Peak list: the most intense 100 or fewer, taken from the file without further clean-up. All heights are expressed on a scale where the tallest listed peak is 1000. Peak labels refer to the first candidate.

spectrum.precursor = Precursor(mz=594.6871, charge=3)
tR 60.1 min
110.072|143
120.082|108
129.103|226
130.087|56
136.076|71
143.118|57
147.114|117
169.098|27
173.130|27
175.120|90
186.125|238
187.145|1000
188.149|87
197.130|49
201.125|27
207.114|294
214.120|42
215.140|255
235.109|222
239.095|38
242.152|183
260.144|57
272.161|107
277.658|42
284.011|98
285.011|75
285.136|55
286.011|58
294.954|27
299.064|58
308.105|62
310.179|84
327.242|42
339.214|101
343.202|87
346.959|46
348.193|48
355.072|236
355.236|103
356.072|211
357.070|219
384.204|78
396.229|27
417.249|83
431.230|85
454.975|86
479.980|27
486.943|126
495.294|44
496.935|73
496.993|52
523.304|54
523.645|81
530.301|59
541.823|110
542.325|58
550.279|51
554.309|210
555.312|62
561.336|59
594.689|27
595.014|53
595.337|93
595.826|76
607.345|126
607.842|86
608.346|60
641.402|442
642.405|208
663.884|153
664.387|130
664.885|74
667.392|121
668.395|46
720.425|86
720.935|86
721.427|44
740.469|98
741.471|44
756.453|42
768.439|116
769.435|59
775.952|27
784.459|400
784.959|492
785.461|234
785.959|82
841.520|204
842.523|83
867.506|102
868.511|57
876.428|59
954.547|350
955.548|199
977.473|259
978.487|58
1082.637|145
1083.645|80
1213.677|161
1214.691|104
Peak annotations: 175.120 -> y1, 417.249 -> y3, 554.309 -> y4, 277.658 -> y4 2+, 667.392 -> y5, 867.506 -> y7, 954.547 -> y8, 1082.637 -> y9, 541.823 -> y9 2+, 1213.677 -> y10, 607.345 -> y10 2+, 663.884 -> y11 2+, 720.425 -> y12 2+, 784.459 -> y14 2+, 523.304 -> y14 3+, 215.140 -> b2, 272.161 -> b3, 343.202 -> b4, 775.952 -> y14-NH3 2+, 197.130 -> b2-H2O, 187.145 -> a2, 594.689 -> prec 3+, 242.152 -> int. LGA, 355.236 -> int. LGAI, 110.072 -> imm(H), 188.149 -> a2 isotope, 542.325 -> y9 2+ isotope, 555.312 -> y4 isotope, 607.842 -> y10 2+ isotope, 608.346 -> y10 2+ 2nd isotope, 664.387 -> y11 2+ isotope, 664.885 -> y11 2+ 2nd isotope, 668.395 -> y5 isotope, 784.959 -> y14 2+ isotope, 785.461 -> y14 2+ 2nd isotope, 785.959 -> y14 2+ 3rd isotope, 868.511 -> y7 isotope, 955.548 -> y8 isotope, 1083.645 -> y9 isotope, 1214.691 -> y10 isotope
Rank 1: TLGAIIMKSSIIHIER
Confidence: very high, 99%
Other candidates: n/a
Modified residues: none; Explained intensity: 51%; Backbone bonds with an ion: 12 of 15; Protein: Solute carrier organic anion transporter family member 1B1 (SLCO1B1, Q9Y6L6); Protein positions: 42-57; Neutral mass: 1781.039 Da; Stretches of unproven order: T1-L2, S10-I11, I14-E15

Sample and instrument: The sample was sourced from Homo sapiens. The proteins underwent trypsin digestion. Fragmentation method: HCD.